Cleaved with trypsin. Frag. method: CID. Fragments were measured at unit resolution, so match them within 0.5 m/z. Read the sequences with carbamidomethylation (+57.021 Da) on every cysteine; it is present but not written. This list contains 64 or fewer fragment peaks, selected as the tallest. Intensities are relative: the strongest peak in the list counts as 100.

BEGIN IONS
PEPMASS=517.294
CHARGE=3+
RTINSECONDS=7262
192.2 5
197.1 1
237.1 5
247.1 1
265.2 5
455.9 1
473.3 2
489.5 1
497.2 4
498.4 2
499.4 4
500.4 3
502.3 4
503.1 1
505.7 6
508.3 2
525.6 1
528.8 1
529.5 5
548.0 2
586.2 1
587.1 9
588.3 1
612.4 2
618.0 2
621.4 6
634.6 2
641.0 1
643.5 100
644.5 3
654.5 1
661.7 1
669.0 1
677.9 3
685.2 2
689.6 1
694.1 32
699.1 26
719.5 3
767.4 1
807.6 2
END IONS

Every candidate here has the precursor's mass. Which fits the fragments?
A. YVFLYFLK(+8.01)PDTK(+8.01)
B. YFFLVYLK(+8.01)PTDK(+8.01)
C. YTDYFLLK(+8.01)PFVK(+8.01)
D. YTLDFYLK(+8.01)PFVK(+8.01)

Answer: D
Matched b and y fragment ions: 2 for A, 2 for B, 6 for C and 8 for D.

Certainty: 99%
Annotated peaks: 265.2 -> b2 | 529.5 -> y8^2+ | 587.1 -> y9^2+ | 643.5 -> y10^2+ | 694.1 -> y11^2+